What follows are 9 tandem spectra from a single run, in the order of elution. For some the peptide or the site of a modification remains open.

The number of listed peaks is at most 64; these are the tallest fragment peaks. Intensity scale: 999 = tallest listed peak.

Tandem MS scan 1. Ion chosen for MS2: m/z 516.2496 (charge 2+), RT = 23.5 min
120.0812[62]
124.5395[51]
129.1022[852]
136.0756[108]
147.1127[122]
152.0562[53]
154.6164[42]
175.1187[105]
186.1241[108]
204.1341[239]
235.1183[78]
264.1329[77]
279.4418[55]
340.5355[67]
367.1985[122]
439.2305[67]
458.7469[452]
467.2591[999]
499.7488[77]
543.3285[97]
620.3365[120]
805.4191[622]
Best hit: KGQAS[+79.9663]LYGK
P(correct): 0.99
Modified residues: phosphorylation on S5 | Residues whose order the peaks leave open: K1-G2, Q3-L6
Ions assigned:
129.1022	y1-H2O
136.0756	immonium Y
147.1127	y1
186.1241	b2
204.1341	y2
367.1985	y3
467.2591	precursor-H3PO4^2
620.3365	y6-H3PO4
805.4191	y8-H3PO4

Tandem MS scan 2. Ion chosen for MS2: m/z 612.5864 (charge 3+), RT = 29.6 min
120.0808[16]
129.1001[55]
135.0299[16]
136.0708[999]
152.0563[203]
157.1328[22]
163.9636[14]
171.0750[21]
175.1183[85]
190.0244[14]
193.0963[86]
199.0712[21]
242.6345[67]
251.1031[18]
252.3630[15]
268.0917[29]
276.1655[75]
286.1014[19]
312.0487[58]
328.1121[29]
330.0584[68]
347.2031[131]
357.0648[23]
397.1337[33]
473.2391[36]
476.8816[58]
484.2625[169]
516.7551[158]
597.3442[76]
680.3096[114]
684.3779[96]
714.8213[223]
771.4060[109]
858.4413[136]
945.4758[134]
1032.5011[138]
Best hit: AGYST[+79.9663]DESSSSSLHATR
P(correct): 0.75
Runners-up: AGYS[+79.9663]TDESSSSSLHATR 0.15; AGY[+79.9663]STDESSSSSLHATR 0.05
Ions assigned, taking the likeliest candidate:
175.1183	y1
242.6345	y4^2
251.1031	internal-YS
276.1655	y2
347.2031	y3
473.2391	y9^2
484.2625	y4
516.7551	y10^2
597.3442	y5
680.3096	y13-H3PO4^2
684.3779	y6
771.4060	y7
858.4413	y8
945.4758	y9
1032.5011	y10

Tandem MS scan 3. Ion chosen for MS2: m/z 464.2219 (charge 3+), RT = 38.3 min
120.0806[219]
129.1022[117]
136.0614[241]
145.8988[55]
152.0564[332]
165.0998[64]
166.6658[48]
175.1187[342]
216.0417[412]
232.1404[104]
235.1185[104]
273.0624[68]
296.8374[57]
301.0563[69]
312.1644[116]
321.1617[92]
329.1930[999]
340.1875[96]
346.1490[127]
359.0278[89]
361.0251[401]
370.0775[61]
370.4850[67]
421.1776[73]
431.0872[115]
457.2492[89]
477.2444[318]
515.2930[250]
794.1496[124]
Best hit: HPEIVGY[+79.9663]SVPGR
P(correct): 0.98
Modified residues: phosphorylation on Y7 | Residues whose order the peaks leave open: H1-P2, E3-I4, V5-Y7, S8-V9
Ions assigned:
165.0998	y3^2
175.1187	y1
216.0417	immonium Y(ph)
232.1404	y2
235.1185	b2
273.0624	internal-GY[+79.9663]-CO
301.0563	internal-GY[+79.9663]
312.1644	y3-NH3
329.1930	y3
340.1875	internal-PEI
346.1490	b3-H2O
477.2444	b4
515.2930	y5

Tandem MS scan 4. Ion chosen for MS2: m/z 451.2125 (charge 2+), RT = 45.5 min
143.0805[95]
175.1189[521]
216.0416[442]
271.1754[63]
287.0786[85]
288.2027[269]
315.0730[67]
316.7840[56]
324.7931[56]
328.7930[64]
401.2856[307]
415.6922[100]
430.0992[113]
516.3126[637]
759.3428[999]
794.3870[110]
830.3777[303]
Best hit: AAY[+79.9663]DILR
P(correct): 0.99
Modified residues: phosphorylation on Y3 | Residues whose order the peaks leave open: none
Ions assigned:
143.0805	b2
175.1189	y1
216.0416	immonium Y(ph)
271.1754	y2-NH3
287.0786	internal-AY[+79.9663]-CO
288.2027	y2
315.0730	internal-AY[+79.9663]
401.2856	y3
415.6922	y6^2
430.0992	internal-AY[+79.9663]D
516.3126	y4
759.3428	y5
830.3777	y6

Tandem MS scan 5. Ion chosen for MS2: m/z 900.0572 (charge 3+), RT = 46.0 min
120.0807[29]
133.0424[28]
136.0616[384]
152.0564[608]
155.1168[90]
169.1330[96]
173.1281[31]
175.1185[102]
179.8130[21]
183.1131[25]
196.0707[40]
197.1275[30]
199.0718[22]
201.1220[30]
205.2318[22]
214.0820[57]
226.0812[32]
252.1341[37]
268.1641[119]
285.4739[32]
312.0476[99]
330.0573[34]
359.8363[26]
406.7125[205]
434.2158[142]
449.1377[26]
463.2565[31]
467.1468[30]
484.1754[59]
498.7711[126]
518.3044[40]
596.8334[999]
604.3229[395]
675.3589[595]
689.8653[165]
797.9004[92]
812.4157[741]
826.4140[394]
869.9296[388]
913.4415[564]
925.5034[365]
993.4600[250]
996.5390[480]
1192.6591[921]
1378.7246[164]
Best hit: LSS[+79.9663]SGSNC[+57.0215]SSGSEGEPVALHAGIC[+57.0215]VR
P(correct): 0.35
Runners-up: LSSS[+79.9663]GSNC[+57.0215]SSGSEGEPVALHAGIC[+57.0215]VR 0.30; LSSSGS[+79.9663]NC[+57.0215]SSGSEGEPVALHAGIC[+57.0215]VR 0.15; LS[+79.9663]SSGSNC[+57.0215]SSGSEGEPVALHAGIC[+57.0215]VR 0.10
Ions assigned, taking the likeliest candidate:
133.0424	immonium C(cam)
169.1330	internal-PV-CO
173.1281	a2
175.1185	y1
183.1131	b2-H2O
197.1275	internal-PV
201.1220	b2
268.1641	internal-PVA
406.7125	y7^2
434.2158	y3
463.2565	y8^2
498.7711	y9^2
518.3044	internal-PVALH
596.8334	y11^2
604.3229	y5
675.3589	y6
689.8653	y13^2
797.9004	y15^2
812.4157	y7
826.4140	y16^2
869.9296	y17^2
913.4415	y18^2
925.5034	y8
993.4600	y19^2
996.5390	y9
1192.6591	y11
1378.7246	y13

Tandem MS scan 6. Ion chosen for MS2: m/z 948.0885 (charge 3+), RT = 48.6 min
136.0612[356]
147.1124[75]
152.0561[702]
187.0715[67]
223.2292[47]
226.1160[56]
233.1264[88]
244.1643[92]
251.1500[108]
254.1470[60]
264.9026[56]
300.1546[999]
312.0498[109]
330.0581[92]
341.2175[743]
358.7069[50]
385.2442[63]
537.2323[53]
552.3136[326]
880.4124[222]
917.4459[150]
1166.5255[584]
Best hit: ADLIPYQDS[+79.9663]PEGPDHSSASSGVPNPPK
P(correct): 0.80
Ions assigned:
147.1124	y1
187.0715	b2
244.1643	y2
254.1470	internal-GVP
300.1546	b3
341.2175	y3
552.3136	y5
880.4124	y18^2
1166.5255	y23-H3PO4^2

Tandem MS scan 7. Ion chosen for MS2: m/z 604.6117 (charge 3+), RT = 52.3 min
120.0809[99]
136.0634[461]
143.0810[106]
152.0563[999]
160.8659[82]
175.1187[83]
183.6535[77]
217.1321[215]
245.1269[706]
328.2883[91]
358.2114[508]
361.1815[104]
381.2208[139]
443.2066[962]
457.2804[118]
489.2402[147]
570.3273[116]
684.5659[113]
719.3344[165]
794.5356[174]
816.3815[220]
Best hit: STPFIVPSS[+79.9663]PTEQEGR
P(correct): 0.65
Runners-up: ST[+79.9663]PFIVPSSPTEQEGR 0.10; STPFIVPS[+79.9663]SPTEQEGR 0.05
Ions assigned, taking the likeliest candidate:
120.0809	immonium F
175.1187	y1
245.1269	y4^2
358.2114	internal-PFI
361.1815	y3
443.2066	y8-H3PO4^2
457.2804	internal-PFIV
489.2402	y4
719.3344	y6
816.3815	y7

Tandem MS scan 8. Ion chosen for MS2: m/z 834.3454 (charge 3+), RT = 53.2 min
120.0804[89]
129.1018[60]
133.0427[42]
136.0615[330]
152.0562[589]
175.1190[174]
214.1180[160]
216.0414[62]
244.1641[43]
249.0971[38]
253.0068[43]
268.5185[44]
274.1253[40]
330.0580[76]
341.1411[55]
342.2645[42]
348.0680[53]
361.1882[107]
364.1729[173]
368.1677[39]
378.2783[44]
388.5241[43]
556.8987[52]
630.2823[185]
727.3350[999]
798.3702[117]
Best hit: VNFC[+57.0215]PLPSEQC[+57.0215]Y[+79.9663]QAPGGPEDR
P(correct): 0.70
Runners-up: VNFC[+57.0215]PLPS[+79.9663]EQC[+57.0215]YQAPGGPEDR 0.20
Ions assigned, taking the likeliest candidate:
120.0804	immonium F
133.0427	immonium C(cam)
175.1190	y1
214.1180	b2
216.0414	immonium Y(ph)
361.1882	b3
364.1729	y7^2
630.2823	y6
727.3350	y7
798.3702	y8

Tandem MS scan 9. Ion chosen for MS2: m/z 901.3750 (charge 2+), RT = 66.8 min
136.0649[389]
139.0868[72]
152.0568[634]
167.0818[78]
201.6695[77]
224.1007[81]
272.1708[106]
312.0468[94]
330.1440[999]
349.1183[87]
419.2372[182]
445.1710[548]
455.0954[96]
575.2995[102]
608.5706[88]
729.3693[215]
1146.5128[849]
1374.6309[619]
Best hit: S[+79.9663]PYDISNTDYFFPR
P(correct): 0.99
Modified residues: phosphorylation on S1 | Residues whose order the peaks leave open: S1-Y3, D4-I5, S6-D9, Y10-F11, P13-R14
Ions assigned:
167.0818	b2-H3PO4
272.1708	y2
330.1440	b3-H3PO4
419.2372	y3
445.1710	b4-H3PO4
729.3693	y5
1146.5128	y9
1374.6309	y11

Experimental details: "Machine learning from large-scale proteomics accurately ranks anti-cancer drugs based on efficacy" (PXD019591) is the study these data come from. The origin of the sample is Homo sapiens. Conditions of this sample: material: cancer cell line. The digestion used trypsin. Acquisition instrument: Q Exactive Plus.